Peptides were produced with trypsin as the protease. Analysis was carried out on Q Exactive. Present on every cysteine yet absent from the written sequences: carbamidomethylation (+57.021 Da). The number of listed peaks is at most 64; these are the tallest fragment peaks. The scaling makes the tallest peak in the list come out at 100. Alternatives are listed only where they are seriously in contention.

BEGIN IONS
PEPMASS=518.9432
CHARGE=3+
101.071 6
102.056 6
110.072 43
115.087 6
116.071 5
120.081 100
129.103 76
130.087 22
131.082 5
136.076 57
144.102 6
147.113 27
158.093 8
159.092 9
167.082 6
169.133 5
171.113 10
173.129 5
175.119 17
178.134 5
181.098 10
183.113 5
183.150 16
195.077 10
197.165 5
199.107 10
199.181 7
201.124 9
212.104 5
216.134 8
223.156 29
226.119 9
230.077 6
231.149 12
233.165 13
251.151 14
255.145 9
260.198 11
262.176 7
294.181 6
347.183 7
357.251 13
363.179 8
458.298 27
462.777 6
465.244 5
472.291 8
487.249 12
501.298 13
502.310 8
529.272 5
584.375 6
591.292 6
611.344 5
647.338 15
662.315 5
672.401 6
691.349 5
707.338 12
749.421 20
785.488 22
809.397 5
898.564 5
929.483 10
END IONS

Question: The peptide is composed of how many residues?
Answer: Its length is 15 residues.

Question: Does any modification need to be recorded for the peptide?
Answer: No modifications to list.

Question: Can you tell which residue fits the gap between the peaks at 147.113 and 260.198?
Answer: Taking the difference yields 113.085, in agreement with leucine or isoleucine (L/I), residue mass 113.084.

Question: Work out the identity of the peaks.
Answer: 147.113 -> y1 +K; 260.198 -> y2 +I; 458.298 -> y4 +PT; 749.421 -> y7 +SGF; 216.134 -> b2 +KS; 487.249 -> b5 +AAE; 707.338 -> b7 +YG; 129.103 -> y1-H2O; 130.087 -> y1-NH3; 294.181 -> y5-H2O++; 199.107 -> b2-NH3; 102.056 -> imm(E); 120.081 -> imm(F); 136.076 -> imm(Y)

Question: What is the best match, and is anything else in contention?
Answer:
  KSAAEYGVSGFPTIK [98%]

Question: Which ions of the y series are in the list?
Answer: y1, y2, y4 and y7.

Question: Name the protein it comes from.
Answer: Protein disulfide-isomerase erp38 (erp38, Q92249), residues 207 to 221.